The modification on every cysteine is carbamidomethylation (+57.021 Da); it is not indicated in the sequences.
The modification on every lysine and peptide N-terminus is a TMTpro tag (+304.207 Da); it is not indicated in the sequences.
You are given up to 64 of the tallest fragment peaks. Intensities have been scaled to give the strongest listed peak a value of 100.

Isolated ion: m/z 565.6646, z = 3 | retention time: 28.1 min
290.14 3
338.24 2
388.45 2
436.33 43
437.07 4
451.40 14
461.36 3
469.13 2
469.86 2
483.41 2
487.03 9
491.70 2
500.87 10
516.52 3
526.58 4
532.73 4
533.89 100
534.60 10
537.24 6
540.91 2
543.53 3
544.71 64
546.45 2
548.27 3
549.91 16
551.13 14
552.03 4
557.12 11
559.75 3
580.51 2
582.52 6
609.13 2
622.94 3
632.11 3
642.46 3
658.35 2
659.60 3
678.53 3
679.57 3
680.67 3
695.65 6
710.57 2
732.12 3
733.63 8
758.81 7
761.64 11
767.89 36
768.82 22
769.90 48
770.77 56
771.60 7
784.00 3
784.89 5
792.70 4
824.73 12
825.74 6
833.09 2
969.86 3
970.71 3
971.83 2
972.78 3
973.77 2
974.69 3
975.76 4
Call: RPTPDQ[+0.9840]LMK (high, 98%)
Modifications: deamidation on Q6; Theoretical neutral mass: 1693.9682 Da; Explained intensity: 15%; Bond coverage: 5 of 8; From protein: TBC domain-containing protein kinase-like protein (TBCK, Q8TEA7); Position in protein: 261-269; Protein's organism: Homo sapiens; Precursor neutral mass: 1693.972 Da; Stretches of unproven order: R1-T3, P4-D5
Assignments:
451.40  y1
582.52  y2
695.65  y3
824.73  y4
659.60  b3
436.33  b5++
500.87  b6++
825.74  y4 13C

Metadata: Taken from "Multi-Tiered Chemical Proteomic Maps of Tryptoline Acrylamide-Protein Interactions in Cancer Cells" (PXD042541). Sample source (organism): Homo sapiens. Recorded for this sample: strain: Ramos; material: cells. Proteins were subjected to digestion with trypsin. Dissociation method: CID. Fragment tolerance: 0.5 m/z.